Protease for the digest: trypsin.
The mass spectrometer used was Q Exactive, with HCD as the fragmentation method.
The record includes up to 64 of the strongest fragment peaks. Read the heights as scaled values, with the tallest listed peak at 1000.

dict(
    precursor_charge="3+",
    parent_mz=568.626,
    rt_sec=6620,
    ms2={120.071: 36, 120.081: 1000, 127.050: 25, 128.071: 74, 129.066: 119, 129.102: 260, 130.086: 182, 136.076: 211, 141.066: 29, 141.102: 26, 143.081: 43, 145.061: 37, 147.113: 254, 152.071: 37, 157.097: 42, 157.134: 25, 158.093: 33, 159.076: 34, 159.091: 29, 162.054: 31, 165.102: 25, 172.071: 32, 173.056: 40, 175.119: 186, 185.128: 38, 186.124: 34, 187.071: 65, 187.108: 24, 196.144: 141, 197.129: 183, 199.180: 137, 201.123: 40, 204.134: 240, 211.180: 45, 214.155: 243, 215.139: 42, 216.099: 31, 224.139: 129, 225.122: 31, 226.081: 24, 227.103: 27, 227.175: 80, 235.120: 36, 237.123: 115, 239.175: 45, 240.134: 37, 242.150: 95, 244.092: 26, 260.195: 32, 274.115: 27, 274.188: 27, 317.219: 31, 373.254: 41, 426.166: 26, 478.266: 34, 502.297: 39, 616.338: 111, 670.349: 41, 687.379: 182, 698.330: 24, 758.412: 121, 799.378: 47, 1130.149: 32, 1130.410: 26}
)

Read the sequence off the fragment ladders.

The neutral mass of the precursor (m/z 568.626, 3+) is 1702.856 Da.

Reading from the C-terminal end, the y series starts at water plus a proton (19.018):
y1 175.119: +156.101 = R
y2 274.188: +99.069 = V
y3 373.254: +99.066 = V
y4 502.297: +129.043 = E
y5 616.338: +114.041 = N
y6 687.379: +71.041 = A
y7 758.412: +71.033 = A
Beyond the last y ion, up to the whole peptide (MH+): 945.45 = a stretch of undetermined residues

b series, N-terminal residue first, counted from a proton (1.007):
b2 227.175: +226.168 = a mass that would fit L/I + L/I
b? 670.349: +443.174 = a stretch of undetermined residues
b? 799.378: +129.029 = E

Across the two ladders, b 799.378 to the complement of y 758.412: 147.08 = F

These steps get as far as [226.168][443.174]EFAANEVVR, leaving the gaps open.

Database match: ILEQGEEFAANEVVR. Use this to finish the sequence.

IL weighs 226.168, for the gap of 226.168.
EQGE weighs 443.165, for the gap of 443.174.
Peptide mass: 1702.853 Da (calculated).

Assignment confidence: 99%
Interpreted peaks:
immonium F 120.081
y(1)-NH3 158.093
y(1) 175.119
a(2) 199.180
b(2) 227.175
y(2) 274.188
y(3) 373.254
y(4) 502.297
y(5) 616.338
b(6) 670.349
y(6) 687.379
y(7) 758.412
b(7) 799.378